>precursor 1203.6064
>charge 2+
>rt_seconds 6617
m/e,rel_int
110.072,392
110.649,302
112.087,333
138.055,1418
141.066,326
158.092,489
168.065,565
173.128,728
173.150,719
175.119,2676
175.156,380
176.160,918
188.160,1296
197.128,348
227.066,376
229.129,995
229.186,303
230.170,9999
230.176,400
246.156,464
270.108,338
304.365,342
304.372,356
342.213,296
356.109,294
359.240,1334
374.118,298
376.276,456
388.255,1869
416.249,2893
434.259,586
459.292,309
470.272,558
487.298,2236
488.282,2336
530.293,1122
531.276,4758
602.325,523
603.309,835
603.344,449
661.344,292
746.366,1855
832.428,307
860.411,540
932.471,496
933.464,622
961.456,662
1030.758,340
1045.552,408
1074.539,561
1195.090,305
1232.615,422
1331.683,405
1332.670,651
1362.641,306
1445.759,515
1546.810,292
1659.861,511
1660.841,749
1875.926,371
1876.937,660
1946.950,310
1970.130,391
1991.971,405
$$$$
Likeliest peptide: (+229.16)-WNTDNTLGTEITVEDQ(+0.98)LAR (95%)
Modifications: a TMT 6/10/11-plex tag on the N-terminus and deamidation on Q16
Elemental formula: C100[13C]4H165N26[15N]O38
Calculated mass: 2405.1913 Da
Error: +2.9 ppm
Matched intensity: 61%
Backbone bonds with an ion: 14 of 18
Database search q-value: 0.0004
Protein match: Non-selective voltage-gated ion channel VDAC1 (VDAC1, P21796)
Order taken from the database: T3-D4, G8-T9, T12-E14
Assignments: 112.087 imm(R-NH3), 158.092 y1-NH3, 175.119 y1, 229.129 y2-NH3, 230.170 cleaved tag, 246.156 y2, 342.213 y3-NH3, 356.109 internal-EDQ(+0.98)-H2O, 359.240 y3, 374.118 internal-EDQ(+0.98), 388.255 a1, 416.249 b1, 470.272 y4-H2O, 488.282 y4, 530.293 b2, 603.309 y5, 603.344 a3, 746.366 b4, 860.411 b5, 932.471 y8, 933.464 a6, 961.456 b6, 1045.552 y9, 1074.539 b7, 1195.090 prec-NH3++, 1232.615 b9, 1332.670 y12, 1445.759 y13, 1546.810 y14, 1660.841 y15

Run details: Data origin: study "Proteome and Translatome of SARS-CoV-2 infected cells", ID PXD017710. Sample source (organism): Homo sapiens. Sample conditions: run type: fraction series; material: cells; fraction: 2. Digestion enzyme: trypsin. Note that the data were acquired on Q Exactive HF with HCD fragmentation.